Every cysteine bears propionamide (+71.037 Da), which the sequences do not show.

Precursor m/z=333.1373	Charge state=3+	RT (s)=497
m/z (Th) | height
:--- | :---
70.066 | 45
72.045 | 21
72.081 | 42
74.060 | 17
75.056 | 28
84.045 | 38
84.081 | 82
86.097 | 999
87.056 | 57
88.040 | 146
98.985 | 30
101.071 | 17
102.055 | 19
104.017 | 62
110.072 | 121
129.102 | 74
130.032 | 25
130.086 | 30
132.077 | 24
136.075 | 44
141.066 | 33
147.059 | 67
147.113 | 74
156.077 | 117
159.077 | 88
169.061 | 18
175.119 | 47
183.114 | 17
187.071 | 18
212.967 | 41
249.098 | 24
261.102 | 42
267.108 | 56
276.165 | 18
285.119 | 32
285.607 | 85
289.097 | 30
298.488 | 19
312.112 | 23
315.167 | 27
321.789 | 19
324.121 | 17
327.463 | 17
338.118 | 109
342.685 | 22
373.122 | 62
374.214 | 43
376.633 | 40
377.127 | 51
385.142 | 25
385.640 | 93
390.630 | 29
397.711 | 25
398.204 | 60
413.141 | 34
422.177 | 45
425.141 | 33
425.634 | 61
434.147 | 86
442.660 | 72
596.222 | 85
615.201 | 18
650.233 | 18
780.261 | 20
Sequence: INCCHEH - very strong
Modifications: only the fixed ones
Molecular formula: C39H60N14O13S2
Calculated monoisotopic mass: 996.3906 Da
Explained intensity: 51%
Backbone bonds with an ion: 6 of 6
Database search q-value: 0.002
Protein: Pyroglutamyl-peptidase I (PGPEP1, A0ABI0P0F9)
Species: Bos taurus
Observed mass: 996.390 Da
Stretches of unproven order: none
Identified fragments: 84.045: E-H2O immonium | 86.097: L/I immonium | 87.056: N immonium | 102.055: E immonium | 110.072: H immonium | 156.077: y1 | 261.102: int. NC-CO | 267.108: y2-H2O | 285.119: y2 | 289.097: int. NC | 312.112: int. CH | 327.463: precursor-NH3³⁺ | 376.633: y5-H2O²⁺ | 385.640: y5²⁺ | 422.177: y3 | 434.147: y6-NH3²⁺ | 442.660: y6²⁺ | 596.222: y4 | 615.201: int. CCHE

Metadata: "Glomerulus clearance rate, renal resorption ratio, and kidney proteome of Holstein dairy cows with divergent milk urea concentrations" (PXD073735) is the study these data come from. The sample was prepared from Bos taurus. Experimental condition: strain: German Holstein; material: kidney cortex and medulla; medium: total mixed ration, 15% crude protein. Digestion enzyme: trypsin. Data acquired on Q Exactive HF.